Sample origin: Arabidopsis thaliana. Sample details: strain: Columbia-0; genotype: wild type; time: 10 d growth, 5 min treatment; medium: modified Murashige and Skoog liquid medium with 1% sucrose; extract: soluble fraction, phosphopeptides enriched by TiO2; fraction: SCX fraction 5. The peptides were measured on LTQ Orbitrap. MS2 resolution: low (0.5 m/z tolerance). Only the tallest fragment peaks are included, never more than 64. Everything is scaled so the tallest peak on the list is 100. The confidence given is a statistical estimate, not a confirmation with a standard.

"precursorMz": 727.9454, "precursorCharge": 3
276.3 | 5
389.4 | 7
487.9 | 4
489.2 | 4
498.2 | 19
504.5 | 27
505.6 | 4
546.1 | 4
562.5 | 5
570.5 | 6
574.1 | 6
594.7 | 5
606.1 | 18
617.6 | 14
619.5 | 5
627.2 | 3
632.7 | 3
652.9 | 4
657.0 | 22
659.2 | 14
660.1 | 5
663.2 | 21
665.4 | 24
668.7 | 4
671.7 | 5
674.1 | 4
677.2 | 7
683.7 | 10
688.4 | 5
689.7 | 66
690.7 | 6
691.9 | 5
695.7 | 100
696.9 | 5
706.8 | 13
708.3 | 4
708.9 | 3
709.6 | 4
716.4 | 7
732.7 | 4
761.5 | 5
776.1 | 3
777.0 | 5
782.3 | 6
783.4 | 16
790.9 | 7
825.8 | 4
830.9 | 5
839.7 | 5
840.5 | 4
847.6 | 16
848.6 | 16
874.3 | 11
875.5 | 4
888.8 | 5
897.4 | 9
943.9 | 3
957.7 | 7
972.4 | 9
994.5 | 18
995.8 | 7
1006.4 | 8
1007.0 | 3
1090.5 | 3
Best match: AVGS[Phospho]HC[Carbamidomethyl]S[Phospho]LSEM[Oxidation]DDLDLTR 85% / AVGS[Phospho]HC[Carbamidomethyl]SLS[Phospho]EM[Oxidation]DDLDLTR 15%
Modified residues: phosphorylation on S4, carbamidomethylation on C6, phosphorylation on S7 and oxidation on M11
Formula: C80H134N24O39P2S2
Theoretical neutral mass: 2180.8157 Da
Mass error: -0.6 ppm
Share of listed intensity explained: 46%
Bond coverage: 9 of 17
From protein: Alkaline/neutral invertase CINV1 (CINV1, Q9LQF2)
Organism: Arabidopsis thaliana
Order not shown by the fragments: A1-L8, T17-R18
Assigned peaks under the best match: {"276.3": "y2", "389.4": "y3", "504.5": "y4", "505.6": "y4+i", "546.1": "b10-H3PO4^2", "562.5": "y9^2", "606.1": "y10^2", "617.6": "y5", "619.5": "b11-H3PO4^2", "677.2": "b12-H3PO4^2", "695.7": "precursor-H3PO4^3", "732.7": "y6", "761.5": "b7-H3PO4", "777.0": "y13-H3PO4^2", "783.4": "b13^2", "790.9": "b14-H3PO4^2", "847.6": "y7", "874.3": "b8-H3PO4", "897.4": "b15^2", "957.7": "y16-H3PO4^2", "972.4": "b8", "994.5": "y8", "1090.5": "b10-H3PO4"}